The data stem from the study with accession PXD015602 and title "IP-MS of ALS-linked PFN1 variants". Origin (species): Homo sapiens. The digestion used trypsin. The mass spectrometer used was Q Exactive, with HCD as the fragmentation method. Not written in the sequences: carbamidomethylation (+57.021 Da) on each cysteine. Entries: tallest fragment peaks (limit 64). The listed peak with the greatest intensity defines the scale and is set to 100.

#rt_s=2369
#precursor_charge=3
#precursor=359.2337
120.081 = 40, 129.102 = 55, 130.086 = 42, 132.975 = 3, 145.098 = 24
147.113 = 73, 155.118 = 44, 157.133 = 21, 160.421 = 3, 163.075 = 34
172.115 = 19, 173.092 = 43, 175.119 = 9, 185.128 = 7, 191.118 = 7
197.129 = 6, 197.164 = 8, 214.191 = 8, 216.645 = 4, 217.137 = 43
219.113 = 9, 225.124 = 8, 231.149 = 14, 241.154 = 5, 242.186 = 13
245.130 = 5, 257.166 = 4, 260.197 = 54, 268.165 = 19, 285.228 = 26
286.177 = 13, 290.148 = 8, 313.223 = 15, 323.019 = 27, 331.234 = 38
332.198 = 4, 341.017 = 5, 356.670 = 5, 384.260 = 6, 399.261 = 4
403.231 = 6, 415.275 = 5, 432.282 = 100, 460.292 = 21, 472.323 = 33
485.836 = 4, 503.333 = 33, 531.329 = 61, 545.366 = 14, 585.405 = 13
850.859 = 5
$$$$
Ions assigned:
120.081  immonium F
129.102  y1-H2O+
130.086  y1-NH3+
145.098  int(TA-CO)
147.113  y1+
157.133  int(IA-CO)
173.092  int(TA)
185.128  int(IA)
191.118  int(AF-CO)
214.191  a2+
216.645  y4++
219.113  int(AF)
242.186  b2+
257.166  b5-H2O++
260.197  y2+
268.165  int(AIT-H2O)
285.228  a3+
286.177  int(AIT)
290.148  int(AFA)
313.223  b3+
331.234  y3+
332.198  int(IAF)
399.261  int(ITAI)
403.231  int(IAFA)
432.282  y4+
460.292  b4+
503.333  a5+
531.329  b5+
545.366  y5+
Proposed peptides:
#1 KIAFAITAIK 99%
Molecular formula: C52H90N12O12; Monoisotopic mass: 1074.6801 Da; Error: -0.8 ppm; Intensity explained: 72%; Taxon: Homo sapiens; Precursor neutral mass: 1074.679 Da